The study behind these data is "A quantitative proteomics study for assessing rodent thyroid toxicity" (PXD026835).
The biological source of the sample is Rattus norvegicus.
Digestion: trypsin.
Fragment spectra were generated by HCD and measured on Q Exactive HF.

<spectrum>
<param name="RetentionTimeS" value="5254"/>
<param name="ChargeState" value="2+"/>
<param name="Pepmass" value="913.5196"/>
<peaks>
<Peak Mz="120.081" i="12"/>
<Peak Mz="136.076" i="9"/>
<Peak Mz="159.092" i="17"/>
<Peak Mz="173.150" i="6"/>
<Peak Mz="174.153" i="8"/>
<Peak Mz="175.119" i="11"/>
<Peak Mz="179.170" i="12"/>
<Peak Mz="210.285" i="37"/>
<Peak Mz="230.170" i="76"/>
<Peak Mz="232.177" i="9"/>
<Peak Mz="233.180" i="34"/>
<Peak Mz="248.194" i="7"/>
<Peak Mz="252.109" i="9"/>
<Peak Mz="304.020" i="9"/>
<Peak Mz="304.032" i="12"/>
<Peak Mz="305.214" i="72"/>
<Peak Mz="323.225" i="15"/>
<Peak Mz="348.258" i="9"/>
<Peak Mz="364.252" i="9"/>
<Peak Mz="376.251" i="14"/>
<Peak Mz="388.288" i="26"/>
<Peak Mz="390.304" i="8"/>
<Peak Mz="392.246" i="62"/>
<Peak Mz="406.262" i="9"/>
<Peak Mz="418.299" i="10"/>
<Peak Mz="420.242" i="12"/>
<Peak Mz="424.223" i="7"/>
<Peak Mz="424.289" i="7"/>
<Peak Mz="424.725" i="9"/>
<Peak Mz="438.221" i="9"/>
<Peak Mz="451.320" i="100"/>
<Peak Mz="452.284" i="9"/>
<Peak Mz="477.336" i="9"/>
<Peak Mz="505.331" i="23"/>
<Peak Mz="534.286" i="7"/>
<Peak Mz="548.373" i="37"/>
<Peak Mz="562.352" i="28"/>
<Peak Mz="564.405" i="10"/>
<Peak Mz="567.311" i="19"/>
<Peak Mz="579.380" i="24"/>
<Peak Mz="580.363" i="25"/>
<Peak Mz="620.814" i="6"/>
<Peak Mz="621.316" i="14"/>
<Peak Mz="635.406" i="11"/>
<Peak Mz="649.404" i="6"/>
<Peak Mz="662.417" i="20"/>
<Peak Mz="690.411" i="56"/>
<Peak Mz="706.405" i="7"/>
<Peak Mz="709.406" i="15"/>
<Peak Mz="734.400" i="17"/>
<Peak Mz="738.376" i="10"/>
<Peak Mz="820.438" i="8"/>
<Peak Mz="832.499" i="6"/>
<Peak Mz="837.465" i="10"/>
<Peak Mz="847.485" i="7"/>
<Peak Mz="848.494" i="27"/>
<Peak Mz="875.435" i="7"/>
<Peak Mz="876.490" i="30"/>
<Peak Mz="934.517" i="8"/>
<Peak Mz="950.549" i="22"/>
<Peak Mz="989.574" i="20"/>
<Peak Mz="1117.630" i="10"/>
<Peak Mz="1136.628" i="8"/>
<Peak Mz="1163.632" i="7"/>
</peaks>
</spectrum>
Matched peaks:
- y1+, 451.320
- y2+, 580.363
- y3+, 709.406
- y4+, 837.465
- y5+, 950.549
- y6+, 1136.628
- b1+, 392.246
- b2+, 505.331
- b3+, 562.352
- b4+, 690.411
- b5+, 876.490
- b6+, 989.574
- b7+, 1117.630
- y4-NH3+, 820.438
- a1+, 364.252
- a2+, 477.336
- a4+, 662.417
- a5+, 848.494
- W immonium, 159.092
- intact tag, 305.214
Hits: {"[+304.2071]-SLGQWLQEEK[+304.2071]": "confident, 99%"}
Share of listed intensity explained: 49% | Bonds covered: 9 of 9 | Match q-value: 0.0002 | Protein's organism: Rattus norvegicus | Precursor neutral mass: 1825.025 Da | Residues the ladder does not order: none